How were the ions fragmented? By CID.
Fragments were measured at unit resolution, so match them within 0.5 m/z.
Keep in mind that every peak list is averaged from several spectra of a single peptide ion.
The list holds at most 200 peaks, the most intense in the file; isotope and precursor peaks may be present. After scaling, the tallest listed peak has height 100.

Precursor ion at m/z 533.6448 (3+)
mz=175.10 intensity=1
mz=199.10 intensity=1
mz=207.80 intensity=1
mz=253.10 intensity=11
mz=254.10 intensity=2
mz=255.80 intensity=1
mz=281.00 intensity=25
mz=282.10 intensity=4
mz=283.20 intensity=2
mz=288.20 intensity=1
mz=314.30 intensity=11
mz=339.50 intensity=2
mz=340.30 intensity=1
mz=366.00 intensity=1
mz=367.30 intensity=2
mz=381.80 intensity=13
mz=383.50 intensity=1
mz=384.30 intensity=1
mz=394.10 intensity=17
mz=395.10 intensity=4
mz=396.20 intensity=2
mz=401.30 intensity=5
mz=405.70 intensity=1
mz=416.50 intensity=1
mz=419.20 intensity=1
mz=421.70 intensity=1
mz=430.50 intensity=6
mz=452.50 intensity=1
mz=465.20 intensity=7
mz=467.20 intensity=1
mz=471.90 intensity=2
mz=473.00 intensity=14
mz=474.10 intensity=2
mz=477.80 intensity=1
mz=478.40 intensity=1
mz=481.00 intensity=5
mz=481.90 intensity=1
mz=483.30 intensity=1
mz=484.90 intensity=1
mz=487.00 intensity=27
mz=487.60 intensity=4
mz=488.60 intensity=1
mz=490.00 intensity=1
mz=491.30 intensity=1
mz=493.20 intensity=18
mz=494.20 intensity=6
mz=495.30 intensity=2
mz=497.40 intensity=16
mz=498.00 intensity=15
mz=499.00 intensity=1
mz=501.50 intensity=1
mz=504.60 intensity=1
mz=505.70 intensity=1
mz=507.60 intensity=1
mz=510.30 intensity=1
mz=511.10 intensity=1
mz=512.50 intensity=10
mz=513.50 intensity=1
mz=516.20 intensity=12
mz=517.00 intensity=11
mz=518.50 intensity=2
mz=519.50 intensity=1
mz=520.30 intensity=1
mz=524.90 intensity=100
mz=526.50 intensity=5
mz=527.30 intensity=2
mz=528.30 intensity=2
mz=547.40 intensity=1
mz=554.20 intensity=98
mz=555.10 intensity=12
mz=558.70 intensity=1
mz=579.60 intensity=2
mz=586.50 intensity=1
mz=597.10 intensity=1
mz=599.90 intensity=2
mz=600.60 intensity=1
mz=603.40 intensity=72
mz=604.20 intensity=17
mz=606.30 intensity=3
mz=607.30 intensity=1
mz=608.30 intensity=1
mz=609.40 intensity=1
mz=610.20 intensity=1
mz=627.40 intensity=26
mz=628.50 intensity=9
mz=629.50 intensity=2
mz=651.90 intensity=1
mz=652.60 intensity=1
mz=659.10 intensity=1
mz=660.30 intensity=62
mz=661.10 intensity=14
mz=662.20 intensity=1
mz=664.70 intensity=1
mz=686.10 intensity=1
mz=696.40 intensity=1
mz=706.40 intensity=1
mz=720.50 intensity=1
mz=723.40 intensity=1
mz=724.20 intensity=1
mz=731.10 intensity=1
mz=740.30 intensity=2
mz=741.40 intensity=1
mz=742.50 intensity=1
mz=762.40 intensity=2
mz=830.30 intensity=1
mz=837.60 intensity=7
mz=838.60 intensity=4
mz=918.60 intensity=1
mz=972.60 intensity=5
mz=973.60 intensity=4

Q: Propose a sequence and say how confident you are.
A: C[+39.9949]HLVLRPIPELLR
Confidence: 99%

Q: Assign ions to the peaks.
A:
401.30 y3
627.40 y5
314.30 y5(2+)
740.30 y6
837.60 y7
497.40 y8(2+)
554.20 y9(2+)
603.40 y10(2+)
660.30 y11(2+)
281.00 b2
394.10 b3
493.20 b4
606.30 b5
762.40 b6
381.80 b6(2+)
430.50 b7(2+)
972.60 b8
487.00 b8(2+)
253.10 a2
465.20 a4
395.10 b3 isotope
494.20 b4 isotope
607.30 b5 isotope
628.50 y5 isotope
741.40 y6 isotope
838.60 y7 isotope
973.60 b8 isotope